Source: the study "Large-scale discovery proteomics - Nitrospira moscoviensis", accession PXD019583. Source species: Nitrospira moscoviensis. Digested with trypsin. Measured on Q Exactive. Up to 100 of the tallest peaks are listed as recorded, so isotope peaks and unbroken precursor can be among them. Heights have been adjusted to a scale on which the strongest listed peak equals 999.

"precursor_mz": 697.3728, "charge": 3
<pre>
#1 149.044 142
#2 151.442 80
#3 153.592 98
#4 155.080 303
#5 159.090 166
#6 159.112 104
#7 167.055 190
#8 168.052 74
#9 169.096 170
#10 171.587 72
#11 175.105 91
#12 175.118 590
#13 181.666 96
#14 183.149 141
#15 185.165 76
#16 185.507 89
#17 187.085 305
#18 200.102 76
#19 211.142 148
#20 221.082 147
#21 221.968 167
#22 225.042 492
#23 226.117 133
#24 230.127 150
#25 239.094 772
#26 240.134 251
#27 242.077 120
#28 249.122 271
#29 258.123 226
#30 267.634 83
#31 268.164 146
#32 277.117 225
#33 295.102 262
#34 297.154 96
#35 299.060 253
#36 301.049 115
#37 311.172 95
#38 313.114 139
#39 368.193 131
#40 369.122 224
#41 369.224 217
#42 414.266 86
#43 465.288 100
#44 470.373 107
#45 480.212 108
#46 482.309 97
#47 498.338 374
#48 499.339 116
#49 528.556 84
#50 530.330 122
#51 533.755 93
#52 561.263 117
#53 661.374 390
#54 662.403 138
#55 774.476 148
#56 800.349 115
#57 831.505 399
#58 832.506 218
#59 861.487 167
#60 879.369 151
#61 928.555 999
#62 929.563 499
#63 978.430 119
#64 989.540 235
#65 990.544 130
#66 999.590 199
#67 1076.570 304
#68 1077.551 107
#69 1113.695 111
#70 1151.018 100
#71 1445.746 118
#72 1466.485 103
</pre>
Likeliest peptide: FELGGGC[Carbamidomethyl]TGVIAPGLYPLLR, 0.99
Formula: C96H152N24O26S | Mass error: -3.1 ppm | Explained intensity: 34% | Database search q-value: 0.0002
Marked peaks: 175.12 (y1), 226.12 (internal APG), 249.12 (a2), 268.16 (internal PGL), 277.12 (b2), 498.34 (y4), 499.34 (y4 13C), 561.26 (b6), 774.48 (y6), 831.51 (y7), 832.51 (y7 13C), 879.37 (b9), 928.56 (y8), 929.56 (y8 13C), 978.43 (b10), 999.59 (y9)